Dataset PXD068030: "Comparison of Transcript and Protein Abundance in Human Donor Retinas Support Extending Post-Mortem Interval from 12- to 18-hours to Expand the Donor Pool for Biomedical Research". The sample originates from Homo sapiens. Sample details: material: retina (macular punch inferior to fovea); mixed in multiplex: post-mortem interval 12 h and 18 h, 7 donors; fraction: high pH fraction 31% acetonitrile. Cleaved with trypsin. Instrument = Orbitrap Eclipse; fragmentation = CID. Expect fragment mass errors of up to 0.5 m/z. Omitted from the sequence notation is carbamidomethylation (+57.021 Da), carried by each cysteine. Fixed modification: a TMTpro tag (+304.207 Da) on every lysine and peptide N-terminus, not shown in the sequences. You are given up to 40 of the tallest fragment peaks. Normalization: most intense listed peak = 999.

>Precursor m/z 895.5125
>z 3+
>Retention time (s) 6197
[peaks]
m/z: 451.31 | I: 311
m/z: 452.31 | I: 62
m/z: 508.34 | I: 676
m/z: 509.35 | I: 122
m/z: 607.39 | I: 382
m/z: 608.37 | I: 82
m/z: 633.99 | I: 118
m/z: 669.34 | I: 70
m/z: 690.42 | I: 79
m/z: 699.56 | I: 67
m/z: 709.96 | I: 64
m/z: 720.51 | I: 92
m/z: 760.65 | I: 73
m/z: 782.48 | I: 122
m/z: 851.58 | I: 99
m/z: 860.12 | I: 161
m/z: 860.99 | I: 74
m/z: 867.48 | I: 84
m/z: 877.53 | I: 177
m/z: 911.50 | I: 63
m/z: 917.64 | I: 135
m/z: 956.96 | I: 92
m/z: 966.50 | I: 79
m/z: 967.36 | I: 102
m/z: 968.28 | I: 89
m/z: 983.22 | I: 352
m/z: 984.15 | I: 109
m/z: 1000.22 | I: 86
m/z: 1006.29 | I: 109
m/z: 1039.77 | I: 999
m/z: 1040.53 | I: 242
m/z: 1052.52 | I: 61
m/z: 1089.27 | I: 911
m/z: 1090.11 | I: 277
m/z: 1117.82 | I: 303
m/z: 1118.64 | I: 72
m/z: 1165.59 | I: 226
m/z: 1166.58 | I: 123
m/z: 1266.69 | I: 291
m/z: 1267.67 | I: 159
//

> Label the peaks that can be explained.
y1 +K at 451.31, y2 +G at 508.34, y3 +V at 607.39, y4 +I at 720.51, y5 +M at 851.58, y6 +D at 966.50, y10^2+ at 709.96, y11^2+ +T at 760.65, b5 at 690.42, b8 +FQS at 1052.52, b9 +I at 1165.59, b10 +T at 1266.69, b10^2+ at 633.99, b14^2+ at 860.12, b15^2+ +D at 917.64, b16^2+ +M at 983.22, b17^2+ +I at 1039.77, b18^2+ +V at 1089.27, b19^2+ +G at 1117.82, y1 isotope at 452.31, y2 isotope at 509.35, y3 isotope at 608.37, b9 isotope at 1166.58, b10 isotope at 1267.67

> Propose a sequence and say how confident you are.
TAGGVFQSITPIEIDMIVGK [confident, 99%]